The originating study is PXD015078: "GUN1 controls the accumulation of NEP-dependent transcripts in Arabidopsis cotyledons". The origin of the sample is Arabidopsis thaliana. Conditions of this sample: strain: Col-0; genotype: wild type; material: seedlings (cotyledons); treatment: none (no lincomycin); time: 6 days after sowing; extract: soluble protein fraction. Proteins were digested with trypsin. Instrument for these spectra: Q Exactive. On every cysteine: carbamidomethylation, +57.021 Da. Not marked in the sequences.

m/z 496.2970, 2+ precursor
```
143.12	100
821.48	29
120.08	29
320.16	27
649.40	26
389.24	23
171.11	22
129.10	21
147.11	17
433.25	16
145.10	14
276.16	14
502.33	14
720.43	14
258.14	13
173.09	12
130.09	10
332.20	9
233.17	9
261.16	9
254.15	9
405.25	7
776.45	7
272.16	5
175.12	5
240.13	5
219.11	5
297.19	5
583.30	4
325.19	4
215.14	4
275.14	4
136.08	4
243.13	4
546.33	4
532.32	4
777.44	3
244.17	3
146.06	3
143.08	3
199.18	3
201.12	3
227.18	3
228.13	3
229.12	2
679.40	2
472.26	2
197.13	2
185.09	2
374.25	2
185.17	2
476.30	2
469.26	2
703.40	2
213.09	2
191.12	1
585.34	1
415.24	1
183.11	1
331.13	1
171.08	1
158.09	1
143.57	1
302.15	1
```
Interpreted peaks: 147.11 [y1], 276.16 [y2], 389.24 [y3], 502.33 [y4], 649.40 [y5], 720.43 [y6], 821.48 [y7], 171.11 [b2], 272.16 [b3], 129.10 [y1-H2O], 130.09 [y1-NH3], 258.14 [y2-H2O], 703.40 [y6-NH3], 254.15 [b3-H2O], 325.19 [b4-H2O], 472.26 [b5-H2O], 585.34 [b6-H2O], 143.12 [a2], 244.17 [a3], 145.10 [internal TA-CO], 173.09 [internal TA], 191.12 [internal AF-CO], 197.13 [internal IT-H2O], 199.18 [internal II-CO], 215.14 [internal IT], 219.11 [internal AF], 227.18 [internal II], 233.17 [internal FI-CO], 243.13 [internal IE], 261.16 [internal FI], 302.15 [internal TAF-H2O], 320.16 [internal TAF], 332.20 [internal AFI], 374.25 [internal FII], 433.25 [internal ITAF], 120.08 [Imm-F]
First choice: GITAFIIEK (0.99)
Molecular formula: C47H78N10O13; Theoretical neutral mass: 990.5750 Da; Bond coverage: 7 of 8; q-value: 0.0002; Order taken from the database: G1-I2